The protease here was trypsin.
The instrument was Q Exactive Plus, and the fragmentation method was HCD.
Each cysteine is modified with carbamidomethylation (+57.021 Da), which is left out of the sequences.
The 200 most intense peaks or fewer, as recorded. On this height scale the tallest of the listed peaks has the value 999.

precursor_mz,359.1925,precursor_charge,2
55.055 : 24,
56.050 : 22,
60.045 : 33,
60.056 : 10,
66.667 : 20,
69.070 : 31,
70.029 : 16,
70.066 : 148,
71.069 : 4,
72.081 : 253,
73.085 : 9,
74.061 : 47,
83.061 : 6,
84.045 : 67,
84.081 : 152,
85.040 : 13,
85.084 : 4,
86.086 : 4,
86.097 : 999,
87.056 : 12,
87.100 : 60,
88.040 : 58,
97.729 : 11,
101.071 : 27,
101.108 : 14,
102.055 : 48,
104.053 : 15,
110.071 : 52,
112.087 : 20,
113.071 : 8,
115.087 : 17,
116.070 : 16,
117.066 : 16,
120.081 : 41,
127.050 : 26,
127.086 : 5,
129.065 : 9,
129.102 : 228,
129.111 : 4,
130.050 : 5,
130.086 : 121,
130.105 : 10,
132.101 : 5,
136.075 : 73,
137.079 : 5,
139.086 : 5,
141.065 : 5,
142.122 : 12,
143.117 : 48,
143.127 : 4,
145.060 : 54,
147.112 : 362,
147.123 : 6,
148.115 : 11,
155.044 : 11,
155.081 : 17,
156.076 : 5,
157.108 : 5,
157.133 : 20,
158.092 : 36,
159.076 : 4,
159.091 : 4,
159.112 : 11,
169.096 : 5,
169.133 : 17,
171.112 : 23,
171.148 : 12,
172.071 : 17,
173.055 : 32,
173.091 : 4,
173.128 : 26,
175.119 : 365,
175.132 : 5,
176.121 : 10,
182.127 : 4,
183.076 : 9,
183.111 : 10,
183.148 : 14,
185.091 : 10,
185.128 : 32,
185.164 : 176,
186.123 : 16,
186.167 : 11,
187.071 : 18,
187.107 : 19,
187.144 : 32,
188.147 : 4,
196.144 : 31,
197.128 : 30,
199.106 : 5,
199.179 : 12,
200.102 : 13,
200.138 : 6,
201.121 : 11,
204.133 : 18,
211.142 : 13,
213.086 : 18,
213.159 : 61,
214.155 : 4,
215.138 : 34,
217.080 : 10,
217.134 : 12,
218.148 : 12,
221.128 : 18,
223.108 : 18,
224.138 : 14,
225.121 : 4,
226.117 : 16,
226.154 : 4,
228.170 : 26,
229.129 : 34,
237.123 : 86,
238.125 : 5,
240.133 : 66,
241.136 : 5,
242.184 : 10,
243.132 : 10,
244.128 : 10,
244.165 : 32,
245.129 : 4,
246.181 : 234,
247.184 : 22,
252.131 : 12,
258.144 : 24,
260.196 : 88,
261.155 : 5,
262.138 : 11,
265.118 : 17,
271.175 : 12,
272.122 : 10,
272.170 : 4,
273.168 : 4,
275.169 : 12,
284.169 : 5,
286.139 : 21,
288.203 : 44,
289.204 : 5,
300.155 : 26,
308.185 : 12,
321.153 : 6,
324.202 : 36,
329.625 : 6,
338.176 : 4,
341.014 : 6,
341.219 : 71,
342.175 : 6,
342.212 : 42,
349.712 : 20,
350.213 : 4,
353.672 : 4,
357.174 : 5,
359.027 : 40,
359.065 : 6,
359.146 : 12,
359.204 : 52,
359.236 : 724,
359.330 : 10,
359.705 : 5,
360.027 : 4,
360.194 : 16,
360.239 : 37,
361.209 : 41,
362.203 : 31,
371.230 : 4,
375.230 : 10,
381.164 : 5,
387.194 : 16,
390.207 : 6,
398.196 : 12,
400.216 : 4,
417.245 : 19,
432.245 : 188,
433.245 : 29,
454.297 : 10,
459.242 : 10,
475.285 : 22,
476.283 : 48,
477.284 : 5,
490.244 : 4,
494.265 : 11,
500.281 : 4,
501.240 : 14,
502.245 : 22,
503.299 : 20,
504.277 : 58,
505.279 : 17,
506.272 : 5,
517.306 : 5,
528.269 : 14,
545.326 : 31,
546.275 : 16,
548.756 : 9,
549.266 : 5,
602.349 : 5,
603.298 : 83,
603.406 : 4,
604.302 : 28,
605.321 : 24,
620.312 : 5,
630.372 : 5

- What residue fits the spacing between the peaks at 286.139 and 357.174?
  Between the peaks lies a gap of 71.035, matching alanine (A), for which the residue mass is 71.037.

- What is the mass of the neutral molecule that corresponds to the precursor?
  Evaluating 2 × (m/z − 1.00728) gives 716.370 Da.

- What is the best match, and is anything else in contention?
  DGIADVK (confidence 0.99)

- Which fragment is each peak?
  Imm-L/I 86.097
y1 147.112
Imm-V 72.081
y2 246.181
y1-18 129.102
y4 432.245
Imm-K-17 84.081
y1-17 130.086
Imm-L/I iso1 87.100
a1 88.040
a2 145.060
GI-28 internal 143.117
y3 361.209
b2 173.055
IA internal 185.128
y5 545.326
y4 iso1 433.245
y2-18 228.170
IAD internal 300.155
a3 258.144
GI internal 171.112
y2 iso1 247.184
b3 286.139
IA-28 internal 157.133
AD internal 187.071
Imm-K 101.108
y1 iso1 148.115
b2-18 155.044
Imm-V iso1 73.085
y6 602.349
b4 357.174
AD-28 internal 159.076
y5(2+) 273.168
Imm-K-17 iso1 85.084

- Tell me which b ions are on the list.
  b2, b3 and b4.

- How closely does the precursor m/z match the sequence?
  The computed m/z is 359.1925; the error is therefore 0.0 ppm.

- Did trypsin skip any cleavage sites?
  It has none.